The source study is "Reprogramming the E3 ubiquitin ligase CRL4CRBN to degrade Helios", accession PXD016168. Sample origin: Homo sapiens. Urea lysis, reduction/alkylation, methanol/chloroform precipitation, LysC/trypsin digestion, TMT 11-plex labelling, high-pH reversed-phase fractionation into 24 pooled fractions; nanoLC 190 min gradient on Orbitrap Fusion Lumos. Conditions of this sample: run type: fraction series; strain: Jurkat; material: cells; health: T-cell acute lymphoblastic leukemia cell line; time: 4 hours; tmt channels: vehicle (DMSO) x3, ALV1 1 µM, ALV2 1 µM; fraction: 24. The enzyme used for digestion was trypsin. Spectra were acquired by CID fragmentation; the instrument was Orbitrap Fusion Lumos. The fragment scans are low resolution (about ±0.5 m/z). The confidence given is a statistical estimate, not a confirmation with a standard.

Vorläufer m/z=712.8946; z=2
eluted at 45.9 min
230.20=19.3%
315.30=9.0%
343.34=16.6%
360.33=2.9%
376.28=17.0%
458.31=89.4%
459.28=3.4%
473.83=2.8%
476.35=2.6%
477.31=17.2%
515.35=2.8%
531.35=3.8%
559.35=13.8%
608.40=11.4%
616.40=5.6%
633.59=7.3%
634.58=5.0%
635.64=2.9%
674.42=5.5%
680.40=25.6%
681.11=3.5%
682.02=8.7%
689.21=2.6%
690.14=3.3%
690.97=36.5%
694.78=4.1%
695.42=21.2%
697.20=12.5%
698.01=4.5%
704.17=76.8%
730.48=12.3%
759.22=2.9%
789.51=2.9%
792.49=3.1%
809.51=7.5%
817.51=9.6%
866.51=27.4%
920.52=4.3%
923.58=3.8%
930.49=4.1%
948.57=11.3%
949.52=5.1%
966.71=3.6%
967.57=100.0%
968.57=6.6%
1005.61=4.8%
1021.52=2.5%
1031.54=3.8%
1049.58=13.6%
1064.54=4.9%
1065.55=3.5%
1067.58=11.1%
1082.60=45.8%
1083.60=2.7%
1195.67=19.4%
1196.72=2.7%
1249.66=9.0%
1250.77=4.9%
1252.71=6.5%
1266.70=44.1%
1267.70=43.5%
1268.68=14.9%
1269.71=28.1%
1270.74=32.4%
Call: [TMT6plex]-LDTGNSMTK[TMT6plex]
ID confidence: 0.99
Calculated mass: 1423.7747 Da; Intensity explained: 58%; Protein match: Centrosomal protein of 41 kDa (CEP41, Q9BYV8); Protein's organism: Homo sapiens; Neutral mass: 1423.775 Da
Fragment assignments:
a1	315.30
b1	343.34
y1	376.28
b2	458.31
y2	477.31
a3	531.35
b3	559.35
y3	608.40
b4	616.40
y4	695.42
p-H2O(2+)	704.17
b5	730.48
a6	789.51
y5-NH3	792.49
y5	809.51
b6	817.51
y6	866.51
a7	920.52
b7-H2O	930.49
b7	948.57
y7	967.57
y7 13C	968.57
a8	1021.52
b8-H2O	1031.54
b8	1049.58
y8-H2O	1064.54
y8	1082.60
y8 13C	1083.60